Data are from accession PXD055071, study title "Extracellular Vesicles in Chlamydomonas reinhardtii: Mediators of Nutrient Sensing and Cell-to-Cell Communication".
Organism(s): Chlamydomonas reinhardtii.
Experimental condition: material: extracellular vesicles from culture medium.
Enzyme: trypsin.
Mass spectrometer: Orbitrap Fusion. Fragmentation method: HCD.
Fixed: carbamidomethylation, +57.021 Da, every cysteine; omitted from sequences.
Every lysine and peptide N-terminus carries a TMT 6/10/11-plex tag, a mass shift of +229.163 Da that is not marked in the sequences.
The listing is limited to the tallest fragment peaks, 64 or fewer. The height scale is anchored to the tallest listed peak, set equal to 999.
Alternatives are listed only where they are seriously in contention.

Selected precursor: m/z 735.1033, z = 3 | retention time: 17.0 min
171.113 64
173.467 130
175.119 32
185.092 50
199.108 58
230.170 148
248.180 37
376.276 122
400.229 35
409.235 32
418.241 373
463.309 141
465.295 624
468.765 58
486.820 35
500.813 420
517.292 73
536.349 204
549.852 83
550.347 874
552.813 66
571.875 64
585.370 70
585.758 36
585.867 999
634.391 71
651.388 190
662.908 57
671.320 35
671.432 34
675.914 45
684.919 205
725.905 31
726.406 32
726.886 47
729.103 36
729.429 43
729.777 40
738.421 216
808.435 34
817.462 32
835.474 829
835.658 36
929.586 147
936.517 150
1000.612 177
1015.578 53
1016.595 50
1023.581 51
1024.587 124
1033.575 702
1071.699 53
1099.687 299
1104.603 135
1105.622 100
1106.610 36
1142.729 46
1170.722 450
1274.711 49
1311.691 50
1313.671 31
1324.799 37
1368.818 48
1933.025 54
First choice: KNLDAVAPTPSTSSK, 99%
PTMs: only the fixed ones
Molecular formula: C88[13C]12H170N21[15N]3O30
Mass error: +2.4 ppm
Explained intensity: 83%
Protein: Nuclear gene (Q39605)
Taxon: Chlamydomonas reinhardtii
Assignments: int. AV at 171.113, int. PS at 185.092, int. PT at 199.108, cleaved tag at 230.170, y_1+ at 376.276, y_6-H2O++ at 409.235, y_6++ at 418.241, y_2+ at 463.309, b_4++ at 465.295, y_7++ at 468.765, b_5++ at 500.813, y_8++ at 517.292, y_3+ at 550.347, y_9++ at 552.813, b_7++ at 585.867, b_8++ at 634.391, y_4+ at 651.388, b_9-H2O++ at 675.914, b_9++ at 684.919, precursor-H2O+++ at 729.103, precursor-NH3+++ at 729.429, y_5+ at 738.421, y_6-H2O+ at 817.462, y_6+ at 835.474, b_4+ at 929.586, y_7+ at 936.517, b_5+ at 1000.612, y_8+ at 1033.575, a_6+ at 1071.699, b_6+ at 1099.687, y_9+ at 1104.603, a_7+ at 1142.729, b_7+ at 1170.722, y_11+ at 1274.711, b_9+ at 1368.818